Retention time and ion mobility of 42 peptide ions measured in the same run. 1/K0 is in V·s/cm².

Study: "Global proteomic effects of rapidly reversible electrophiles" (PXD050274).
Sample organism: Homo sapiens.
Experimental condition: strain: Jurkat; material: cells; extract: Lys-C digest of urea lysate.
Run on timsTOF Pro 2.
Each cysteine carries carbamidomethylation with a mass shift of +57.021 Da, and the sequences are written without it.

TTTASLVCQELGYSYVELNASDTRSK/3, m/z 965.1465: 39.1 min, 1/K0 1.137
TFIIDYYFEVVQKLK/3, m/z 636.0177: 51.5 min, 1/K0 0.899
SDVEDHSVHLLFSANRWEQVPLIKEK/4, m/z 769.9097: 36.6 min, 1/K0 0.990
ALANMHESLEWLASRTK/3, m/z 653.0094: 34.9 min, 1/K0 0.923
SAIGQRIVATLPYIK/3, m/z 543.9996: 36.4 min, 1/K0 0.860
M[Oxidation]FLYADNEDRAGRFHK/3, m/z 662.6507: 22.2 min, 1/K0 0.904
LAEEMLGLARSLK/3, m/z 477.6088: 36.1 min, 1/K0 0.801
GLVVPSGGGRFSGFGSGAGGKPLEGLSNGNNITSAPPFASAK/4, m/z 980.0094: 37.5 min, 1/K0 1.169
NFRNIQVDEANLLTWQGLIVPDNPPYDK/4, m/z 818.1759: 46.5 min, 1/K0 1.023
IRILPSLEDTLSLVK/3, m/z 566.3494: 43.9 min, 1/K0 0.882
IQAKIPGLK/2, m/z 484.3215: 25.4 min, 1/K0 0.858
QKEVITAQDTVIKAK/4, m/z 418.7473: 21.2 min, 1/K0 0.776
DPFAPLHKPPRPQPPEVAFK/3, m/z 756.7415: 31.1 min, 1/K0 0.946
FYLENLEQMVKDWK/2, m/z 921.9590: 47.0 min, 1/K0 1.206
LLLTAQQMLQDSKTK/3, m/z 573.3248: 32.0 min, 1/K0 0.837
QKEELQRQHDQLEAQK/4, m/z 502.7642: 14.3 min, 1/K0 0.820
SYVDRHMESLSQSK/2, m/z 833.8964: 20.1 min, 1/K0 1.061
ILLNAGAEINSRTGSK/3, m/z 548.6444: 26.0 min, 1/K0 0.859
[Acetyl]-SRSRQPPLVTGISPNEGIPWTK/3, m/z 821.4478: 35.9 min, 1/K0 0.965
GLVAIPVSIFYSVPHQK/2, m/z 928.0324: 44.2 min, 1/K0 1.242
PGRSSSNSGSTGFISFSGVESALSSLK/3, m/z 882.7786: 45.1 min, 1/K0 0.992
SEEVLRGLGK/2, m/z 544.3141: 23.0 min, 1/K0 0.879
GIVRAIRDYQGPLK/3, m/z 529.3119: 26.0 min, 1/K0 0.801
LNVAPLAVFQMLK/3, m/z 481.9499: 50.8 min, 1/K0 0.816
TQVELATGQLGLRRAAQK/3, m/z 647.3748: 25.4 min, 1/K0 0.936
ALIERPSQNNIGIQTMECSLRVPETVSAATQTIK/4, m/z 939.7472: 39.8 min, 1/K0 1.135
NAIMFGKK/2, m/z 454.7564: 20.4 min, 1/K0 0.807
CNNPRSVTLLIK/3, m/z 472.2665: 27.2 min, 1/K0 0.792
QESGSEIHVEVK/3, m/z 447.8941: 20.3 min, 1/K0 0.783
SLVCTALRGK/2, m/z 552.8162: 22.6 min, 1/K0 0.893
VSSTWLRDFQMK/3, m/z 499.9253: 34.9 min, 1/K0 0.780
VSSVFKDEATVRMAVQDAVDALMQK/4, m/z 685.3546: 50.5 min, 1/K0 0.931
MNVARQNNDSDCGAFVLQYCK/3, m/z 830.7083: 30.0 min, 1/K0 0.946
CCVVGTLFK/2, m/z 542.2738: 32.9 min, 1/K0 0.877
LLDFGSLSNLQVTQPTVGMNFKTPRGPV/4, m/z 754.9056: 44.6 min, 1/K0 0.972
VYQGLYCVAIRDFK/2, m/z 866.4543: 35.8 min, 1/K0 1.134
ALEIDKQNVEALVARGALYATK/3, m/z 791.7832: 39.4 min, 1/K0 1.059
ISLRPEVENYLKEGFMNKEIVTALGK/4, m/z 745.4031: 41.4 min, 1/K0 1.006
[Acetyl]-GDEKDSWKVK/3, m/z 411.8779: 19.6 min, 1/K0 0.728
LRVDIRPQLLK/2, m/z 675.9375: 29.4 min, 1/K0 0.996
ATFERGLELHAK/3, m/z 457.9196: 22.4 min, 1/K0 0.764
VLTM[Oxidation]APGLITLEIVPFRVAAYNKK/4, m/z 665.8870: 44.3 min, 1/K0 0.915